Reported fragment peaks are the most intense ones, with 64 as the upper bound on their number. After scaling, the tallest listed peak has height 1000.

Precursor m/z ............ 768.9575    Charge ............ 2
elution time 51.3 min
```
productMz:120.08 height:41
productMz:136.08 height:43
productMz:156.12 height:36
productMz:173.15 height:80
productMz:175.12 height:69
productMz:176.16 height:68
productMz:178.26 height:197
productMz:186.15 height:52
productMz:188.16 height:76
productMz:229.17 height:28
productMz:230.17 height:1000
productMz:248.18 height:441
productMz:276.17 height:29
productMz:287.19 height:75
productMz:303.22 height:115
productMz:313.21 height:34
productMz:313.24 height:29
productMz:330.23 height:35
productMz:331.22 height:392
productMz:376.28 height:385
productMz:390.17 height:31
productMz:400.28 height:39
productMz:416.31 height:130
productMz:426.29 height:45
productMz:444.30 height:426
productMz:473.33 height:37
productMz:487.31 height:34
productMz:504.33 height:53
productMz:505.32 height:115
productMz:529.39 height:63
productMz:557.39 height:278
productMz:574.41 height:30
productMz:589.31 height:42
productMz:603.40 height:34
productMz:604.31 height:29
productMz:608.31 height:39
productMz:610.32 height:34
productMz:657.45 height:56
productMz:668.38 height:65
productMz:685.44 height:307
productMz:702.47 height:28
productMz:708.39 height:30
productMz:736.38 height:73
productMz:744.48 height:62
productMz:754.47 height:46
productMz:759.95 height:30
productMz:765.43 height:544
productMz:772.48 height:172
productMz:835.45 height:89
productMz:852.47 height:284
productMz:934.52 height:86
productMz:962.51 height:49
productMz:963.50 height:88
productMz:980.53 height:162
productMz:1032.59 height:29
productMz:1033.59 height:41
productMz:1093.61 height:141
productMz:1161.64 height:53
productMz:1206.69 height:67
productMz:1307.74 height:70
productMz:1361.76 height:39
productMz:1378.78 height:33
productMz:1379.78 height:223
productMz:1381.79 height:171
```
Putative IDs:
* (+229.16)-TIIQSPYEK(+229.16) (almost certain, 99%)
PTMs: a TMT 6/10/11-plex tag on the N-terminus and a TMT 6/10/11-plex tag on K9
Formula: C65[13C]8H119N13[15N]2O20
Calculated mass: 1535.8965 Da
Precursor mass error: +2.6 ppm
Intensity explained: 67%
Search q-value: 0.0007
Protein: Beta-1-syntrophin (LOC113837496, A0A8C2QJP8)
Location: 486-494
Residues whose order the peaks leave open: none
Identified fragments:
ion	m/z
imm Y	136.08
intact tag	230.17
a1	303.22
b1	331.22
y1	376.28
internal-PYE	390.17
a2	416.31
b2-H2O	426.29
b2	444.30
y2-H2O	487.31
y2	505.32
a3	529.39
b3	557.39
a4	657.45
y3	668.38
b4	685.44
a5	744.48
b5-H2O	754.47
p-H2O++	759.95
y4	765.43
b5	772.48
y5	852.47
y6-H2O	962.51
y6-NH3	963.50
y6	980.53
b7	1032.59
y7	1093.61
b8	1161.64
y8	1206.69

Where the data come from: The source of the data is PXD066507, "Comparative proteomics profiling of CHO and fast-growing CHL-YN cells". Organism of origin: Cricetulus griseus. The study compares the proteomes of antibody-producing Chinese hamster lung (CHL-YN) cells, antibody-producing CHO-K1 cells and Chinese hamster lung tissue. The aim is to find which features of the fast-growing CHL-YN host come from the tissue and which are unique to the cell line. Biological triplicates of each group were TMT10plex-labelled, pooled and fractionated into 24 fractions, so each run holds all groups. Sample details: tmt channels: CHO-K1-IgG cells, CHL-YN-IgG cells, lung tissue (triplicates); fraction: 12. Protein digestion was performed with trypsin. The measurements used Orbitrap Fusion Lumos as the mass spectrometer and HCD for fragmentation.